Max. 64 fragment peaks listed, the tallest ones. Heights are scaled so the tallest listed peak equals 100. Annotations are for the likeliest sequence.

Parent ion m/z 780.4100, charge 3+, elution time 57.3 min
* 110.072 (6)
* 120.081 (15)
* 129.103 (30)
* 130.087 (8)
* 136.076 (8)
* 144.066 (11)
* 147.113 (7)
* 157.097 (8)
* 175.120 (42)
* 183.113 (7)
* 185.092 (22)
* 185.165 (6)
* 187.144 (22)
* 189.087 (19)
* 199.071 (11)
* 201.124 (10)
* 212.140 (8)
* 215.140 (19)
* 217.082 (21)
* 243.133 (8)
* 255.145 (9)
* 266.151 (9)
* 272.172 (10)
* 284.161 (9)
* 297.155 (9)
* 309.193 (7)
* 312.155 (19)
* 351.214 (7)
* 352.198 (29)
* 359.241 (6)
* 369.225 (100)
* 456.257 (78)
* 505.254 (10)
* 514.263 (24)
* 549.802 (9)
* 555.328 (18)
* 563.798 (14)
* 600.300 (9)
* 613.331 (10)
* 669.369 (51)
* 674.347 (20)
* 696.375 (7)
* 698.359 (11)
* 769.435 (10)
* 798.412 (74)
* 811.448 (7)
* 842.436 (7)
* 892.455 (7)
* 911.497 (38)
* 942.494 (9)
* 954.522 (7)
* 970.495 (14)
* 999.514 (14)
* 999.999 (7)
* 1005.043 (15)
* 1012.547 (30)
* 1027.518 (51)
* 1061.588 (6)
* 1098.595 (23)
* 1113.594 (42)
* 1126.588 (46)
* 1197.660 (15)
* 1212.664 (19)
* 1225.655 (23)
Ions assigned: internal GV-CO at 129.103, internal GV at 157.097, y1 at 175.120, internal VT-H2O at 183.113, internal SP at 185.092, internal TL-CO at 187.144, a2 at 189.087, b2-H2O at 199.071, internal VT at 201.124, internal TL at 215.140, b2 at 217.082, internal LE at 243.133, y2-NH3 at 255.145, internal VSP-H2O at 266.151, y2 at 272.172, internal VSP at 284.161, internal PAQ at 297.155, b3-H2O at 312.155, y3-H2O at 351.214, y3-NH3 at 352.198, y3 at 369.225, y4 at 456.257, b10-H2O^2 at 505.254, b10^2 at 514.263, y5 at 555.328, b11^2 at 563.798, b12^2 at 613.331, y6 at 669.369, b6 at 674.347, y7 at 798.412, b8 at 842.436, y8 at 911.497, y18^2 at 954.522, b9 at 970.495, y19^2 at 1005.043, y9 at 1012.547, b10 at 1027.518, y20^2 at 1061.588, a11 at 1098.595, y10 at 1113.594, b11 at 1126.588, a12 at 1197.660, y11 at 1212.664, b12 at 1225.655
Ranking:
1. DTLTSRPAQGVVTTLENVSPPR with an M+1 precursor | 90%
Monoisotopic mass: 2337.2288 Da
Matched intensity: 86%
Protein: Fibronectin (FN1, P02751)
Taxon: Homo sapiens
Measured neutral mass: 2338.208 Da (M+1 peak)
Order taken from the database: D1-T2, S5-R6, P7-A8

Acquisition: The sample was sourced from Homo sapiens. The sample: material: PBMC culture supernatant; treatment: inflammatory stimulation plus dexamethasone; method: Q Exactive LC-MS/MS. The sample was digested using trypsin. Fragmentation: HCD.